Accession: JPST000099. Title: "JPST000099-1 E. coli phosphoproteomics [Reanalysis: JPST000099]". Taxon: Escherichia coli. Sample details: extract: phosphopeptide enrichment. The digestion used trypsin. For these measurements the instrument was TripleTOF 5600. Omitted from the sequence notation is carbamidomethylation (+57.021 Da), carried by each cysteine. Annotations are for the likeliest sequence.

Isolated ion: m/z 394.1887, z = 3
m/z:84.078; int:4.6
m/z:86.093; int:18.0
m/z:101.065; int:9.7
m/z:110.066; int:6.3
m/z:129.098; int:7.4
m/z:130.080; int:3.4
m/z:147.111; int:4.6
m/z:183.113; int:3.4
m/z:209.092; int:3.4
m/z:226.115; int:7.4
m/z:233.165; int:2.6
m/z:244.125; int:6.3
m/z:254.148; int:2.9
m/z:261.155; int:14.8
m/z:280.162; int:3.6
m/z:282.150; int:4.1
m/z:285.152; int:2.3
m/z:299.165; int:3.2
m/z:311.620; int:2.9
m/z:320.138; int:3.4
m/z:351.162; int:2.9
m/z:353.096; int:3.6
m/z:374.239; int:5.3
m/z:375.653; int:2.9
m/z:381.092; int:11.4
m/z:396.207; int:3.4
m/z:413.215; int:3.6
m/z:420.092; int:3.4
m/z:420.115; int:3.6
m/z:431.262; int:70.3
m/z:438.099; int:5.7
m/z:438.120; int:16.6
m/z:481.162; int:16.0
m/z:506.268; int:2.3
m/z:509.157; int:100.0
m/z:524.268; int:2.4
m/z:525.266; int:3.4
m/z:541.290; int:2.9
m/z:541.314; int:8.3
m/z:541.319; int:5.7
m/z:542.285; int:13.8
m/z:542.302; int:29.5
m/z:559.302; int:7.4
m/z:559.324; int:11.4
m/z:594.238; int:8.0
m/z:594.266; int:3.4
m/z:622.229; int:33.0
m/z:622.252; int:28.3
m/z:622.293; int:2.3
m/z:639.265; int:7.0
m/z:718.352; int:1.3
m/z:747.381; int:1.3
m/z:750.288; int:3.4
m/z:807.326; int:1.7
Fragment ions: 147.111 y1 | 244.125 y2-NH3 | 261.155 y2 | 280.162 y5^2 | 311.620 b5^2 | 353.096 a2 | 374.239 y3 | 375.653 b6^2 | 381.092 b2 | 413.215 internal-QGLN | 420.115 b3-H2O | 431.262 y4 | 438.120 b3 | 481.162 a4 | 509.157 b4 | 542.285 y5-NH3 | 559.324 y5 | 594.238 a5 | 622.229 b5 | 750.288 b6 | 807.326 b7
Assignment: HY(+79.97)GALQGLNK
Match probability: 0.99
Mods: phosphorylation on Y2
Matched intensity: 62%
Bond coverage: 8 of 9
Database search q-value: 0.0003
Source protein: 2,3-bisphosphoglycerate-dependent phosphoglycerate mutase (gpmA, P62709)